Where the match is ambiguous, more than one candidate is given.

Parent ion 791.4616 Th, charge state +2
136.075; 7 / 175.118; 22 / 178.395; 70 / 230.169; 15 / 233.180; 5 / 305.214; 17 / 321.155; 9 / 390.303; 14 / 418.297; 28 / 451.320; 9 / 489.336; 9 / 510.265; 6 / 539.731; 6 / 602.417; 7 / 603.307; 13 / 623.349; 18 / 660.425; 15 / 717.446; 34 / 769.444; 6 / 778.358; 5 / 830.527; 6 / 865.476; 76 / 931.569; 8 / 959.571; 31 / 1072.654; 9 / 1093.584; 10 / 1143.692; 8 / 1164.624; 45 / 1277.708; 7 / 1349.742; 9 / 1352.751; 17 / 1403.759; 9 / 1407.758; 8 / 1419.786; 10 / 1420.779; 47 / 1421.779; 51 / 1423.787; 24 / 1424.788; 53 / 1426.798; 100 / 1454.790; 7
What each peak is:
175.12  y1
510.27  y4
623.35  y5
865.48  y7
1093.58  y9
1164.62  y10
418.30  b1
489.34  b2
602.42  b3
717.45  b4
830.53  b5
959.57  b6
1072.65  b7
1143.69  b8
321.16  y2-NH3
390.30  a1
931.57  a6
136.08  imm. Y
305.21  tag ion
Call: [TMTpro]-LALDLEIATYR - 50%; alternatively [TMTpro]-LALDIEIATYR - 50%
Leucine and isoleucine cannot be told apart here.

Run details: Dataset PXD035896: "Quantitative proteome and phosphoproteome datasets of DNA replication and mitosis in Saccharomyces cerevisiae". Sample source (organism): Saccharomyces cerevisiae. Experimental condition: strain: W303; material: cells; genotype: wild type; medium: YEPD (yeast extract, peptone, glucose); method: TMT isobaric labelling. Digestion enzyme: trypsin. Peptide fragmentation: HCD.